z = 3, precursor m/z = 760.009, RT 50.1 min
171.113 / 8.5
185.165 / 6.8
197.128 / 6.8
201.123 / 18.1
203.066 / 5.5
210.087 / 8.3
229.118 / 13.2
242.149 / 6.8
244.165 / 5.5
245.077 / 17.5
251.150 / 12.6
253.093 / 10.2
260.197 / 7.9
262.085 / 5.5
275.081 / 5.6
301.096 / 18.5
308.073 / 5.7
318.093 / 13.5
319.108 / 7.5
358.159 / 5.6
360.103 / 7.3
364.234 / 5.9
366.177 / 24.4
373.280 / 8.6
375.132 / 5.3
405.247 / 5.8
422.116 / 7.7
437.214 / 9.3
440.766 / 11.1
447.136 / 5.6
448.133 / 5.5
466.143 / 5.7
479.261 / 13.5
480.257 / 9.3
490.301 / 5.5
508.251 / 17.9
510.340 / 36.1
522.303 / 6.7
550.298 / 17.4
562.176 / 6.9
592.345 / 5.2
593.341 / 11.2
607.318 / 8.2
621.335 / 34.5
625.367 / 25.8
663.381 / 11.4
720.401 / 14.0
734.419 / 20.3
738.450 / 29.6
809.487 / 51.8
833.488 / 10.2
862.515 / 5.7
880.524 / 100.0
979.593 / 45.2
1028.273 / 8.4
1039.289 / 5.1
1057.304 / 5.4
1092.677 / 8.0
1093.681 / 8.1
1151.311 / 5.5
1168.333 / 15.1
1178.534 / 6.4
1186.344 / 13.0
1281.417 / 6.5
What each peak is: 880.524 [y_8] | 809.487 [y_7] | 979.593 [y_9] | 510.340 [y_4] | 738.450 [y_6] | 625.367 [y_5] | 366.177 [IDH internal] | 301.096 [b_3-H2O] | 201.123 [ID-CO internal] | 245.077 [DE internal] | 1168.333 [b_10-H2O] | 318.093 [SDD internal] | 479.261 [IDHL internal] | 229.118 [ID internal] | 1186.344 [b_10] | 251.150 [HL internal] | 440.766 [y_8++] | 253.093 [DH internal] | 437.214 [AIDH internal] | 373.280 [y_3] | 171.113 [VA internal] | 1093.681 [y_10 13C] | 1092.677 [y_10] | 260.197 [y_2] | 422.116 [C(+57.02)M(+15.99)N internal] | 319.108 [b_3] | 360.103 [DDE internal] | 562.176 [b_5-H2O] | 242.149 [VAA internal] | 1281.417 [b_11-H2O] | 364.234 [HLI internal] | 405.247 [y_7++] | 308.073 [C(+57.02)M(+15.99) internal] | 466.143 [b_4] | 862.515 [y_8-H2O] | 275.081 [NC(+57.02) internal] | 447.136 [SDDE internal] | 358.159 [DEL internal] | 262.085 [TC(+57.02) internal] | 448.133 [b_4-H2O] | 490.301 [y_9++] | 203.066 [SD internal] | 1057.304 [b_9] | 1039.289 [b_9-H2O]
Ranking: {"GTC(+57.02)M(+15.99)NC(+57.02)SDDELVAAIDHLIK": "99%"}
Mods: carbamidomethylation on C3, oxidation on M4 and carbamidomethylation on C6
Elemental formula: C92H152N26O35S3
Calculated mass: 2277.0076 Da
Intensity explained: 74%
Cleavages seen: 12 of 19
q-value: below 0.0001
Source protein: Cytochrome c (VSAL_I0093, B6EP52)
Protein's organism: Aliivibrio salmonicida
Neutral mass: 2277.005 Da
Residues whose order the peaks leave open: G1-C3, N5-D9, I19-K20

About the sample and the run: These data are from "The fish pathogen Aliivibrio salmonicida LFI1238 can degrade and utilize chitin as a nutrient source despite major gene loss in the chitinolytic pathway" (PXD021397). The sample analysed here came from Aliivibrio salmonicida LFI1238. Recorded for this sample: strain: LFI1238; medium: minimal medium with 1% beta-chitin as sole carbon source; time: mid-exponential phase. Proteolytic enzyme: trypsin. Fragmentation: HCD; instrument: Q Exactive.